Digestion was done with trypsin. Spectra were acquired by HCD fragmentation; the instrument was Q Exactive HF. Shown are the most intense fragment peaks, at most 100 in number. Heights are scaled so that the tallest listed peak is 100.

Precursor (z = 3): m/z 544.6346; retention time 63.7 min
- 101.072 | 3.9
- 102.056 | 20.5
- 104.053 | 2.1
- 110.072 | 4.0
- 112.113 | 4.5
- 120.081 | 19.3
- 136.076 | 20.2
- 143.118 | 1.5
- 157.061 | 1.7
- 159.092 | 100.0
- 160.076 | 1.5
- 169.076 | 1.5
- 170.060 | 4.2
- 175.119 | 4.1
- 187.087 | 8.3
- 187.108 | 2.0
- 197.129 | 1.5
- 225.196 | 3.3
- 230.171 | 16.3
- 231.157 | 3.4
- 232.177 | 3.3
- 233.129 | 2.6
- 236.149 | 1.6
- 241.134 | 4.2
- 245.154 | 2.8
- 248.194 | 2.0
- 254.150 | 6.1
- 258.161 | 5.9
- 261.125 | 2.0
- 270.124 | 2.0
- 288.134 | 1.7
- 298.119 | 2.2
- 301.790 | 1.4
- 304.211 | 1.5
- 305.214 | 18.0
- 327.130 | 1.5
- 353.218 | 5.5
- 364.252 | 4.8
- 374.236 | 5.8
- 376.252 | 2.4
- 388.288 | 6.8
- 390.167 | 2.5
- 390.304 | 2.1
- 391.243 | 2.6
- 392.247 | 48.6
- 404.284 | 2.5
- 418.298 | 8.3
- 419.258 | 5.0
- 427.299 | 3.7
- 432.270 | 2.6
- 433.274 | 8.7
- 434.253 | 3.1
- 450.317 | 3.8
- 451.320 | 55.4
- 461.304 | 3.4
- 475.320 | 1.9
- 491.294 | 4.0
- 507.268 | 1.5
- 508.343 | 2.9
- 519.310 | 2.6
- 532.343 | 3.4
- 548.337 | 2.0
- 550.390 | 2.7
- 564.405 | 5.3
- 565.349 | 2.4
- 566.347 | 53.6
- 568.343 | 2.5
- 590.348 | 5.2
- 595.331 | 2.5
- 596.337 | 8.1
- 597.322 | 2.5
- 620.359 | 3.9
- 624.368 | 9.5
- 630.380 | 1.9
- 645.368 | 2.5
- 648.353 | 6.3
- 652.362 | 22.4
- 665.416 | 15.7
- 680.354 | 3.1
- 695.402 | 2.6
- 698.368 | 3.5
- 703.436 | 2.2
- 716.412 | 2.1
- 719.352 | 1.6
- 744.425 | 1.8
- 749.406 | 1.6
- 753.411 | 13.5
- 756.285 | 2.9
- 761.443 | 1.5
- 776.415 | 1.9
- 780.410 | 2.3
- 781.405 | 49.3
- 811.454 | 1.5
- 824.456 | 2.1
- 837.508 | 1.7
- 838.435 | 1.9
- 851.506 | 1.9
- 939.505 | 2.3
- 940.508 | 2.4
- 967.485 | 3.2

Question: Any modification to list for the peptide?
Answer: Yes. Modification entry: a TMTpro tag on the N-terminus and a TMTpro tag on K8.

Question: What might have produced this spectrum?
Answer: (tmtpro)-SPYEWVDK(tmtpro) [0.99]

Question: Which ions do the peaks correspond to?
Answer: y1 = 451.320, y2 = 566.347, y3 = 665.416, b1 = 392.247, b3 = 652.362, b4 = 781.405, b5 = 967.485, y2-H2O = 548.337, a1 = 364.252, a2 = 461.304, a3 = 624.368, a4 = 753.411, internal PY-CO = 233.129, internal PY = 261.125, internal PYE = 390.167, E immonium = 102.056, Y immonium = 136.076, W immonium = 159.092, whole tag = 305.214

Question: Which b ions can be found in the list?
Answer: b1, b3, b4 and b5.

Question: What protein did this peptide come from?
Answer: Carbamoyl phosphate synthase small chain, chloroplastic (CARA, Q9LVW7), residues 218 to 225 (not unique: other genes encoding it, 3).

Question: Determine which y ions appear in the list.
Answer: y1, y2 and y3.

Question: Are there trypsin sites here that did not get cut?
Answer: Zero.